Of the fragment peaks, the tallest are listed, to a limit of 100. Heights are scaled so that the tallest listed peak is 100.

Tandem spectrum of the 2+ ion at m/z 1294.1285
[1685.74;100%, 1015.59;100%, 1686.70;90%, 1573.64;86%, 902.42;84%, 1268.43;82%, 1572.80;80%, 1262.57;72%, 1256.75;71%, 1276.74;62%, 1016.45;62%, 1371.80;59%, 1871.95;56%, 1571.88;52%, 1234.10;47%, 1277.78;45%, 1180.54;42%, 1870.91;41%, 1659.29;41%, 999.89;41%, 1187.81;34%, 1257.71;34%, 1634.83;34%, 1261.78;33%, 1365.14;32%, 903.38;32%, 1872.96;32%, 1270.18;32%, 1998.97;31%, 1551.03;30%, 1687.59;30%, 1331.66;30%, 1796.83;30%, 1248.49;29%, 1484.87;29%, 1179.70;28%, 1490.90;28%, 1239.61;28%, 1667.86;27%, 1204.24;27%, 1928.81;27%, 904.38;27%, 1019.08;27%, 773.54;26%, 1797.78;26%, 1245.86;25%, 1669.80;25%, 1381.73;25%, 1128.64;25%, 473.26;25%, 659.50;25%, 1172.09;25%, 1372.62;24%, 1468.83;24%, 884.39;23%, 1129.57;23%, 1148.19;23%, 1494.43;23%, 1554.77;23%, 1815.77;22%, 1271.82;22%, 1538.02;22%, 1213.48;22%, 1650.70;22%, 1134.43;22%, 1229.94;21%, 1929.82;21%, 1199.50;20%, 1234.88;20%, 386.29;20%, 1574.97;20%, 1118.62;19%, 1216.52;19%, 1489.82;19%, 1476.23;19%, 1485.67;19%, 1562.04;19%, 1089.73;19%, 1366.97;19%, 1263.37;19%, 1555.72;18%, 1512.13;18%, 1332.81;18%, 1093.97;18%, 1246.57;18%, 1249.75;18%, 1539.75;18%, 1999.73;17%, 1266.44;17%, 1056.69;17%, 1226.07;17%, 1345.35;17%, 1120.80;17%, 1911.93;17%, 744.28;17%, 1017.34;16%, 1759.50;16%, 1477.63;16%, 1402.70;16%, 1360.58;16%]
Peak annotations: 1685.74 = b16 or y16, 1015.59 = y10, 1573.64 = b15 13C, 902.42 = b9 or y9, 1572.80 = b15, 1256.75 = y12, 1371.80 = y13, 1871.95 = y18 13C, 1571.88 = y15, 1180.54 = y23^2+, 1870.91 = y18, 1257.71 = y12 13C, 1998.97 = y19, 1331.66 = b13, 1796.83 = b17-H2O, 1484.87 = y14, 1667.86 = b16-H2O or y16-H2O, 1928.81 = b18, 773.54 = y8, 1797.78 = b17-H2O 13C, 1128.64 = y11, 473.26 = y5, 659.50 = y7, 1372.62 = y13 13C, 884.39 = b9-H2O, 1554.77 = b15-H2O, 1929.82 = b18 13C, 1199.50 = b12-NH3, 386.29 = y4, 1216.52 = b12, 1485.67 = y14 13C, 1332.81 = b13 13C, 1911.93 = b18-NH3
ID: VEGSSEQGQNSLDQIIENSVSPAAK (firm, 99%)
Modified residues: none
Formula: C106H175N31O44
Bond coverage: 13 of 24
Neutral mass: 2586.242 Da
Residues the ladder does not order: V1-E2, G3-E6, G8-N10, I16-E17, S19-V20, P22-K25

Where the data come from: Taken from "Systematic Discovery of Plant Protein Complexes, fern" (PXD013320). The sample was taken from Ceratopteris richardii. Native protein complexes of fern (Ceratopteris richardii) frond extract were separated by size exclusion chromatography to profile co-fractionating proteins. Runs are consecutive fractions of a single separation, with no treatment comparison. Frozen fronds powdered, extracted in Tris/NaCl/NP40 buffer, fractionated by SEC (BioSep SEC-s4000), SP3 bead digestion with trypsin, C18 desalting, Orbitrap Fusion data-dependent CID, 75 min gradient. Sample conditions: run type: fraction series; material: frond extract; extract: native extract, size exclusion chromatography. Proteins were proteolysed with trypsin. Note that the instrument was Orbitrap Fusion. Low-resolution MS/MS; allow 0.5 m/z on fragment masses.